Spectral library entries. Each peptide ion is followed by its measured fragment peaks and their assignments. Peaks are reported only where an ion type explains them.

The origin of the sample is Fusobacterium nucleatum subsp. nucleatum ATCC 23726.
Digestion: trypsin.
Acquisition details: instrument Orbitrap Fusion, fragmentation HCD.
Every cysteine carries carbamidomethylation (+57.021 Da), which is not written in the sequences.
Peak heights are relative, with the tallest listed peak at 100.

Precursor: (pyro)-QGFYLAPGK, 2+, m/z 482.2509
120.081	40	imm. F
129.102	13	y1-H2O
130.086	7	y1-NH3
136.076	100	imm. Y
141.066	1	a2
141.102	5	internal-AP-CO
147.113	16	y1
155.082	3	internal-PG
157.134	2	internal-LA-CO
169.061	2	b2
169.097	5	internal-AP
185.129	2	internal-LA
186.124	5	y2-H2O
187.108	2	y2-NH3
204.135	21	y2
226.119	2	internal-APG
249.160	6	internal-YL-CO
277.155	3	internal-YL
283.145	7	internal-FY-CO
283.177	6	y3-H2O
288.135	5	a3
301.187	82	y3
311.140	1	internal-FY
316.130	3	b3
354.214	4	y4-H2O
372.225	34	y4
451.198	11	a4
479.193	6	b4
485.309	8	y5
648.372	3	y6
Confidence: very strong, 99%

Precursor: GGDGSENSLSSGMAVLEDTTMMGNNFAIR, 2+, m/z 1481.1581
175.119	53	y1
202.082	12	a3
226.082	13	internal-EN-H2O
230.077	11	b3
244.093	20	internal-EN
256.093	11	internal-GSE-H2O
274.104	15	internal-GSE
287.099	9	b4
288.204	19	y2
313.115	19	internal-SEN-H2O
331.125	15	internal-SEN
356.121	13	b5-H2O
359.241	29	y3
374.133	11	b5
388.147	9	internal-GSEN
485.164	24	b6-H2O
503.176	16	b6
506.310	23	y4
617.220	9	b7
620.353	28	y5
686.241	13	b8-H2O
687.226	24	b8-NH3
704.248	16	b8
734.395	14	y6
791.418	100	y7
799.326	16	b9-H2O
800.314	10	b9-NH3
922.457	84	y8
1053.498	47	y9
1154.547	43	y10
1255.593	83	y11
1353.598	10	y12-NH3
1370.621	53	y12
1499.662	52	y13
1595.725	9	y14-NH3
1612.748	81	y14
1711.814	35	y15
1782.852	26	y16
Confidence: very strong, 99%

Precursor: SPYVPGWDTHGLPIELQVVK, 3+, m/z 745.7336
157.097	32	a2
159.092	7	imm. W
171.150	6	internal-VV-CO
183.150	6	internal-LP-CO
185.092	43	b2
195.088	3	internal-HG
199.145	4	internal-VV
200.140	7	internal-QV-CO
211.145	5	internal-LP
228.135	6	internal-QV
228.171	3	y2-H2O
233.129	19	internal-PY-CO
239.115	4	internal-TH
242.151	7	internal-LQ
246.182	20	y2
261.124	26	internal-PY
268.166	5	internal-GLP
296.136	3	internal-THG
330.146	20	b3-H2O
340.188	14	internal-PIE
341.162	6	internal-PGW
341.219	4	internal-LQV
345.251	9	y3
348.156	100	b3
353.183	3	internal-ELQ-H2O
360.193	7	internal-PYV
371.193	5	internal-ELQ
409.221	4	internal-THGL
411.163	3	internal-DTHG
419.230	19	a4
429.214	5	b4-H2O
447.225	20	b4
453.272	9	internal-LPIE
456.189	22	internal-PGWD
456.283	3	y4-NH3
463.290	3	y8^2+
470.262	3	internal-ELQV
473.309	7	y4
557.237	5	internal-PGWDT
581.331	15	internal-PIELQ
586.394	10	y5
616.873	3	y11^2+
680.400	13	internal-PIELQV
694.296	14	internal-PGWDTH
715.437	8	y6
828.521	3	y7
846.463	5	y15^2+
885.982	3	y16-H2O^2+
894.988	33	y16^2+
925.573	46	y8
1038.658	5	y9
1095.679	24	y10
1232.738	12	y11
1333.782	6	y12
1448.807	3	y13
Confidence: very strong, 99%